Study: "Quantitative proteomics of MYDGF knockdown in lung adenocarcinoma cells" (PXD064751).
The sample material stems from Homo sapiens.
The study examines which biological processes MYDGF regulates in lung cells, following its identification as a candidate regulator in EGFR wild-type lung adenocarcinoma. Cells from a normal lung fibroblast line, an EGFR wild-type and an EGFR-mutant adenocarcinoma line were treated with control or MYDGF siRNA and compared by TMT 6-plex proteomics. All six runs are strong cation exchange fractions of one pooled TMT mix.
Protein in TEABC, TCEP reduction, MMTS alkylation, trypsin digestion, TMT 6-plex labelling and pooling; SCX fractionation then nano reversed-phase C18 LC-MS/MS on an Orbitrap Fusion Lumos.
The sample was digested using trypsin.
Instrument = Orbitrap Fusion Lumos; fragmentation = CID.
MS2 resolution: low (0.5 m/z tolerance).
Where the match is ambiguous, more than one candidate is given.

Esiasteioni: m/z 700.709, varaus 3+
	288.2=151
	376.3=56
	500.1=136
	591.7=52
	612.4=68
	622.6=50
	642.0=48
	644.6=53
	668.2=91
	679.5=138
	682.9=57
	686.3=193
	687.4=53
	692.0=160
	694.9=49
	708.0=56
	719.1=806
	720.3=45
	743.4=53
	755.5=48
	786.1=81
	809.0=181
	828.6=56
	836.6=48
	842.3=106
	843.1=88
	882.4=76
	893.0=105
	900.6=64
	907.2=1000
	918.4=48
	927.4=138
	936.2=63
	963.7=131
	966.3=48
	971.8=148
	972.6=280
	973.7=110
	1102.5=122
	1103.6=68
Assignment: (+229.16)-AQAGEGVRPSPM(+31.99)QLELR
Assignment confidence: very likely, 85%
Lower-ranked matches: another sequence or form [long shot, 15%]
PTMs: a TMT 6/10/11-plex tag on the N-terminus and dioxidation on M12
Calculated monoisotopic mass: 2099.0996 Da
Explained intensity: 49%
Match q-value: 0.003
Precursor neutral mass: 2099.105 Da
Residues whose order the peaks leave open: A3-E5, V7-R8, P9-S10, P11-Q13, L14-E15
Peak labels: {"288.2": "y2", "500.1": "b8^2+", "591.7": "b10^2+", "668.2": "b5-H2O", "679.5": "y11^2+", "686.3": "b5", "687.4": "b5 isotope", "708.0": "y12^2+", "743.4": "b6", "786.1": "b13^2+", "836.6": "y15^2+", "842.3": "b7 or b14^2+", "900.6": "y16^2+", "907.2": "b15^2+", "918.4": "y7", "963.7": "b16^2+", "1102.5": "y9", "1103.6": "y9 isotope"}